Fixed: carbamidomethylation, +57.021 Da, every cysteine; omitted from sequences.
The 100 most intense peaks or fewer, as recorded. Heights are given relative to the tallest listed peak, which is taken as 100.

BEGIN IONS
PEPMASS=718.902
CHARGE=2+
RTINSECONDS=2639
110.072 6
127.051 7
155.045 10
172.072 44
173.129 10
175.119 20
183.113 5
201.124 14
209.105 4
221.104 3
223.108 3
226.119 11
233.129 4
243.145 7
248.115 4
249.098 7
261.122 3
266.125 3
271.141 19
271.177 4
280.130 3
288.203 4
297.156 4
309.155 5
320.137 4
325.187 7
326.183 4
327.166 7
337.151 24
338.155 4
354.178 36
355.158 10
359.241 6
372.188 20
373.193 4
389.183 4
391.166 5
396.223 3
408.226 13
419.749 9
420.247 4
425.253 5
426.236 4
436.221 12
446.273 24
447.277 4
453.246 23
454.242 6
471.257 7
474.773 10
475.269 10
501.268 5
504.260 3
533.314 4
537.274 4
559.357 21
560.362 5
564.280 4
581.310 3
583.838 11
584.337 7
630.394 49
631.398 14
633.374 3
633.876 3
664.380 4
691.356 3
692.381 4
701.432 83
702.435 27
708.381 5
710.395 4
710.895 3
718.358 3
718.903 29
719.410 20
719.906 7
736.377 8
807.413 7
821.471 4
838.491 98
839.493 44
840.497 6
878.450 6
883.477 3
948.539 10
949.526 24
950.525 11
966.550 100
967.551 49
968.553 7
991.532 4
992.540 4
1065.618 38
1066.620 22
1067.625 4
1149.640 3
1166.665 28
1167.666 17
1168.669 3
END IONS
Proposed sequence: GNVTVQHAALSALR 99%
Modified residues: none
Formula: C61H105N21O19
Calculated mass: 1435.7896 Da
Matched intensity: 85%
Backbone bonds with an ion: 12 of 13
From protein: Rap1 GTPase-GDP dissociation stimulator 1 (RAP1GDS1, P52306)
Neutral mass: 1435.789 Da
Stretches of unproven order: G1-N2
Matched peaks: H immonium (110.072); b2-NH3+ (155.045); b2+ (172.072); internal VT-CO (173.129); y1+ (175.119); internal VT-H2O (183.113); internal VT (201.124); internal HA (209.105); a3+ (243.145); internal QH (266.125); b3+ (271.141); y2-NH3+ (271.177); y2+ (288.203); b4-H2O+ (354.178); b4-NH3+ (355.158); y3+ (359.241); b4+ (372.188); b4+ isotope (373.193); y8++ (419.749); y8++ isotope (420.247); y4+ (446.273); y4+ isotope (447.277); b5-H2O+ (453.246); b5+ (471.257); y9-H2O++ (474.773); y10++ (533.314); y5+ (559.357); y5+ isotope (560.362); b6-H2O+ (581.310); y11++ (583.838); y11++ isotope (584.337); y6+ (630.394); y6+ isotope (631.398); y12++ (633.374); y12++ isotope (633.876); y7+ (701.432); y7+ isotope (702.435); a7+ (708.381); p-NH3++ (710.395); p-NH3++ isotope (710.895); p++ (718.903); p++ isotope (719.410); p++ 2nd isotope (719.906); b7+ (736.377); b8+ (807.413); y8-NH3+ (821.471); y8+ (838.491); y8+ isotope (839.493); y8+ 2nd isotope (840.497); b9+ (878.450); y9-H2O+ (948.539); y9-NH3+ (949.526); y9-NH3+ isotope (950.525); y9+ (966.550); y9+ isotope (967.551); y9+ 2nd isotope (968.553); b10+ (991.532); b10+ isotope (992.540); y10+ (1065.618); y10+ isotope (1066.620); y10+ 2nd isotope (1067.625); y11-NH3+ (1149.640); y11+ (1166.665); y11+ isotope (1167.666); y11+ 2nd isotope (1168.669)

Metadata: This one is from Homo sapiens. Dissociation method: HCD.